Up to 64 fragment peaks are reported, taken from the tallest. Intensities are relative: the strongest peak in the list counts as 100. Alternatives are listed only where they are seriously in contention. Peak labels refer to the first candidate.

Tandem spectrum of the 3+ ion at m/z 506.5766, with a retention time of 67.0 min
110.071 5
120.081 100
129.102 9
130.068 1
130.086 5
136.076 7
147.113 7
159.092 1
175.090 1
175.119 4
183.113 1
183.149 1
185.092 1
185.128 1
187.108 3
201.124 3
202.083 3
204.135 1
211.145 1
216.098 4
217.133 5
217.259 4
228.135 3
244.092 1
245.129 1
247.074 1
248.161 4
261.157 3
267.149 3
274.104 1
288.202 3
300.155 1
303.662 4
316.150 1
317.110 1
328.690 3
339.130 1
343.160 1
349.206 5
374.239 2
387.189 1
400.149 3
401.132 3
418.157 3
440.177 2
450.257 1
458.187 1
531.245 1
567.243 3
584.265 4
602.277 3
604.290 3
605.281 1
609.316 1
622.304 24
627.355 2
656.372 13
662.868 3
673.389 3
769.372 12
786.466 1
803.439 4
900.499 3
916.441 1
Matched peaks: 147.113 = y1, 248.161 = y2, 349.206 = y3, 450.257 = y4, 622.304 = y6, 769.372 = y7, 916.441 = y8, 216.098 = b2, 418.157 = b4, 531.245 = b5, 602.277 = b6, 129.102 = y1-H2O, 130.086 = y1-NH3, 604.290 = y6-H2O, 605.281 = y6-NH3, 400.149 = b4-H2O, 401.132 = b4-NH3, 584.265 = b6-H2O, 185.128 = internal LA, 202.083 = internal NS, 274.104 = internal N(deam)GT, 300.155 = internal DLA, 316.150 = internal SDL, 317.110 = internal NSD, 387.189 = internal SDLA, 120.081 = immonium F
Assignment: TNSDLAFFN(deam)GTTTK
Confidence: 0.95
Molecular formula: C66H100N16O25 | Theoretical neutral mass: 1516.7046 Da | Mass error: +2.2 ppm | Bond coverage: 10 of 13 | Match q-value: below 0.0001 | Organism: Streptococcus mutans | Neutral mass: 1516.708 Da | Order not fixed by the main ion series: T1-N2, S3-D4, N9-G10

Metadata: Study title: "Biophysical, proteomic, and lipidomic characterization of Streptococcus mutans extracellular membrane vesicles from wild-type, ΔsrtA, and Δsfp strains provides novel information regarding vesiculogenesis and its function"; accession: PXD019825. Species sampled: Streptococcus mutans serotype C. The digest was prepared with trypsin. Recorded on Q Exactive HF.